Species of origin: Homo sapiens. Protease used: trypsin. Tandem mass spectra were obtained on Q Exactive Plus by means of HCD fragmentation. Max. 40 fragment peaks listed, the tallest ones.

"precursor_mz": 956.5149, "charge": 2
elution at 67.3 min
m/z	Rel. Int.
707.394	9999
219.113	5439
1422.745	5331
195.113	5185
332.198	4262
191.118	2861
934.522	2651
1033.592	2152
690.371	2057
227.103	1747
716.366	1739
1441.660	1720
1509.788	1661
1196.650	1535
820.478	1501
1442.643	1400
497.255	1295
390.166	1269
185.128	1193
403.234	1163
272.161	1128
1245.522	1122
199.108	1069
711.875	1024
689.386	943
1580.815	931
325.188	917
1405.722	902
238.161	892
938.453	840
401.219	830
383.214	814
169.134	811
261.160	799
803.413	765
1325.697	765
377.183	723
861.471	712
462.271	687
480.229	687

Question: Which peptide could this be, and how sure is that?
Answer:
#1 AFLASPEYVNLPINGNGK(+8) (confidence 90%)

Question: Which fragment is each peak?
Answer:
| m/z | ion |
|---|---|
| 707.394 | y7 |
| 219.113 | b2 |
| 1422.745 | y13 |
| 332.198 | b3 |
| 191.118 | a2 |
| 934.522 | y9 |
| 1033.592 | y10 |
| 690.371 | y7-17 |
| 227.103 | int. PE |
| 716.366 | b7 |
| 1509.788 | y14 |
| 1196.650 | y11 |
| 820.478 | y8 |
| 497.255 | y5 |
| 390.166 | int. PEY |
| 185.128 | int. LA |
| 403.234 | b4 |
| 272.161 | int. LAS |
| 199.108 | int. PE-28 |
| 711.875 | y13^2+ |
| 1580.815 | y15 |
| 325.188 | int. NLP |
| 1405.722 | y13-17 |
| 383.214 | y4 |
| 261.160 | int. FL |
| 1325.697 | y12 |
| 377.183 | int. YVN |
| 480.229 | y5-17 |

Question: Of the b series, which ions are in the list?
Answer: b2, b3, b4 and b7.